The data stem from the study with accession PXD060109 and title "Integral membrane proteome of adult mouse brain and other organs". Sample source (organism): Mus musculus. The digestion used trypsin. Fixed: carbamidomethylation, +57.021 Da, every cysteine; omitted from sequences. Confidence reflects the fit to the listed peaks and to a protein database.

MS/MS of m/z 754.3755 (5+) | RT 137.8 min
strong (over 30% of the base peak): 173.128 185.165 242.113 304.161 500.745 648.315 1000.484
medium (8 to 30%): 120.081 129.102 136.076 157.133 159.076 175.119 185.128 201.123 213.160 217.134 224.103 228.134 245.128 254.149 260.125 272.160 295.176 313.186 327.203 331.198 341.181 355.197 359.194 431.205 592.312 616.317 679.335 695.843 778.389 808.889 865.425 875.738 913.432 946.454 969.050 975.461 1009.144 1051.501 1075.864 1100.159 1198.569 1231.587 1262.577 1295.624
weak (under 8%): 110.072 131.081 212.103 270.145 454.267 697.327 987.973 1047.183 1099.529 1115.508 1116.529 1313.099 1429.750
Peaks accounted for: 175.12 y1 +R; 304.16 y2 +E; 679.34 y5 +FLD; 1000.48 y8 +PSH; 500.75 y8 2+; 1115.51 y9 +D; 1262.58 y10 +F; 695.84 y11 2+ +K; 808.89 y13 2+ +PE; 987.97 y16 2+ +FPN; 1116.53 y18 2+ +KE; 1313.10 y21 2+ +YDD; 875.74 y21 3+; 913.43 y22 3+ +L; 946.45 y23 3+ +V; 975.46 y24 3+ +S; 1009.14 y25 3+ +T; 1075.86 y27 3+ +SL; 1099.53 y28 3+ +A; 159.08 b2 +GT; 260.13 b3 +T; 359.19 b4 +V; 1198.57 b32 3+; 242.11 b3-H2O; 341.18 b4-H2O; 454.27 b5-H2O; 131.08 a2; 331.20 a4; 157.13 int. IA-CO; 173.13 int. TV-CO; 185.13 int. IA; 185.17 int. VI-CO; 201.12 int. TV; 212.10 int. PN; 213.16 int. VI; 217.13 int. FP-CO; 245.13 int. FP; 254.15 int. IAS-H2O; 272.16 int. IAS; 355.20 int. PEK; 697.33 int. PSHFLD; 110.07 imm. H; 120.08 imm. F; 136.08 imm. Y
Ranking:
- GTTVIASLTSVLYDDKEFPNPEKFDPSHFLDER | near certain
Mods: none; Share of listed intensity explained: 68%; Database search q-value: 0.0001; Protein match: unspecific monooxygenase (Cyp2c65, Q148B1); Species: Mus musculus; Observed mass: 3766.841 Da; Order not shown by the fragments: G1-T2, S7-L8, Y13-D15, K16-E17, F18-N20, P21-E22, P26-H28, F29-D31